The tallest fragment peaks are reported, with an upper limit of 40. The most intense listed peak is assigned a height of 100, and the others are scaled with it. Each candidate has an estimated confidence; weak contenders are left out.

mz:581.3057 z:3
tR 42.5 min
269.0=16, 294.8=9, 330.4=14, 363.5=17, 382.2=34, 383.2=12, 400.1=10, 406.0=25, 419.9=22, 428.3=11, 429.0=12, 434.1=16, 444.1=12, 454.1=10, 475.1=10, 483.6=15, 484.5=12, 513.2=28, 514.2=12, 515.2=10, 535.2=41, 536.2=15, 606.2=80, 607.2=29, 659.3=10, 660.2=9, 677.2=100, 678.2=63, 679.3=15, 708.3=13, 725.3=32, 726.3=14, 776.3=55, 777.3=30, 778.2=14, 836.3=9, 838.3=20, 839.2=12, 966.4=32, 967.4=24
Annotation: y6 at 708.3 | y7 at 836.3 | y8²⁺ at 483.6 | b4 at 444.1 | b8²⁺ at 454.1
Assignment: KEEGAYVEQSLFTIK
Confidence: 90%
Elemental formula: C79H124N18O26 | Calculated mass: 1740.8934 Da | Backbone bonds with an ion: 4 of 14 | From protein: Plipastatin synthase subunit E (ppsE, O31827) | Location: 35-49 | Organism: Bacillus subtilis

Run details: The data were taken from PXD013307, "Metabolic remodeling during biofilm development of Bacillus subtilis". Sample species: Bacillus subtilis subsp. subtilis NCIB 3610 = ATCC 6051 = DSM 10. Sample details: strain: NCIB 3610; material: pellicle biofilm cells; time: 32 h. The proteins underwent trypsin digestion. Fragmentation by HCD. Low-resolution MS/MS; allow 0.5 m/z on fragment masses.